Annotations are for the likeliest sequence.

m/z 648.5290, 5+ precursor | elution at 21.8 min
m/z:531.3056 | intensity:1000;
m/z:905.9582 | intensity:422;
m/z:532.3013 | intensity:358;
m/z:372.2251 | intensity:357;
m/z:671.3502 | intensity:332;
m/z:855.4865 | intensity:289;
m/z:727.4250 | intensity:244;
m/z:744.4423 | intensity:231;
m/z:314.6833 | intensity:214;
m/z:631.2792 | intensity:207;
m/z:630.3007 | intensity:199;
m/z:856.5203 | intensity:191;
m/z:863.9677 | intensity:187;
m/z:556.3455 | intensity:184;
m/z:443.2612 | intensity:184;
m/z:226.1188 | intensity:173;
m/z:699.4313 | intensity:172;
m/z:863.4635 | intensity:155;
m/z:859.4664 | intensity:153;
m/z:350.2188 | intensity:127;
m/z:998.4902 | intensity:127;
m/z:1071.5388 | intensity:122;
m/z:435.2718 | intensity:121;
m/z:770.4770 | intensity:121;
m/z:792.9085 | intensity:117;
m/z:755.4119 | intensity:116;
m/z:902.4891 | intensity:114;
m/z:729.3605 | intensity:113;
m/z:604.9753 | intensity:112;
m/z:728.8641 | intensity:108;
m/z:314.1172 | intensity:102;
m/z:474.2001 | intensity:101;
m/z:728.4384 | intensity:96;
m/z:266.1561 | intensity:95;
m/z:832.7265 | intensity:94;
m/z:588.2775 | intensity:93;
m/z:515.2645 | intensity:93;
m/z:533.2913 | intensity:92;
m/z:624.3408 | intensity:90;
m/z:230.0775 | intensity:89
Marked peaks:
- 744.4423: y7
- 859.4664: y8 +D
- 1071.5388: y10 +PD
- 671.3502: y12(2+) +NR
- 728.8641: y13(2+) +D
- 792.9085: y14(2+) +K
- 905.9582: y16(2+) +PE
- 998.4902: y19(2+) +GGA
- 531.3056: b4
- 266.1561: b4(2+)
- 314.6833: b5(2+) +P
- 727.4250: b6 +V
- 855.4865: b7 +Q
- 515.2645: y5-17
- 699.4313: a6
- 226.1188: internal QP
- 230.0775: internal DN
- 729.3605: y13(2+) iso1
Suggested sequence: FRVQPVQMAADGGAPEKDNRPDDIVAGQTR
Confidence in the match: very likely
PTMs: none
Elemental formula: C136H220N44O46S
Precursor mass error: +4.2 ppm
Protein: Putative Type IV pili biogenesis protein PilQ (NITMOv2_1246, A0A0K2G9X9)
Residues: 203-232
Species: Nitrospira moscoviensis
Neutral mass: 3237.609 Da
Residues the ladder does not order: F1-Q4, M8-D11, G12-A14, P15-E16, N19-R20, P21-D22, I24-R30

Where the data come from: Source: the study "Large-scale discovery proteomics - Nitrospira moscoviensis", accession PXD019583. Sampled organism(s): Nitrospira moscoviensis. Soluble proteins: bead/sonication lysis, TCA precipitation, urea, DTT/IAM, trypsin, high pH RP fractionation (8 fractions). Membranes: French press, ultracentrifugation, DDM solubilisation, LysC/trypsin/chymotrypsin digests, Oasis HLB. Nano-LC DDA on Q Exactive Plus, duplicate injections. The sample: strain: M-1; genome: NZ_CP011801.1; material: cells; medium: NOB mineral salts medium with nitrite; setting: membrane bioreactor, steady state; extract: membrane protein fraction (DDM solubilised). Proteins were digested with trypsin.